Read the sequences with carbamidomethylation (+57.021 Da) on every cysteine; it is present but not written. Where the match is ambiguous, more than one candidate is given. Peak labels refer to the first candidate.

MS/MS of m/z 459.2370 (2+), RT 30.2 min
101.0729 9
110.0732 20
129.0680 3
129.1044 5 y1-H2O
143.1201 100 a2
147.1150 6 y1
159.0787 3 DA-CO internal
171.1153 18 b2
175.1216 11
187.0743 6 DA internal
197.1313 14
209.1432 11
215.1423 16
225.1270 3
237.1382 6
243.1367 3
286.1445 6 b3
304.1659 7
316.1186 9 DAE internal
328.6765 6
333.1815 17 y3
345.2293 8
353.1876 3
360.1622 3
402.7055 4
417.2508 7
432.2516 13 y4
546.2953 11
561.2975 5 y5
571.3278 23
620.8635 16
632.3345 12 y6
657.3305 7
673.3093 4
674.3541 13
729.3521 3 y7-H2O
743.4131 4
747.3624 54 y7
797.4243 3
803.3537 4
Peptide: GIDAEVGEK, probability 99%
Modifications: none | Share of listed intensity explained: 54% | Bonds covered: 6 of 8

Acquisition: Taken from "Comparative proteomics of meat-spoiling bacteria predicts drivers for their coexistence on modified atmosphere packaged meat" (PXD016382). Sample details: material: bacterial cells; medium: meat simulation medium; time: exponential growth phase. The protease used was trypsin. Mass spectrometer: Q Exactive HF-X. Fragmentation method: HCD.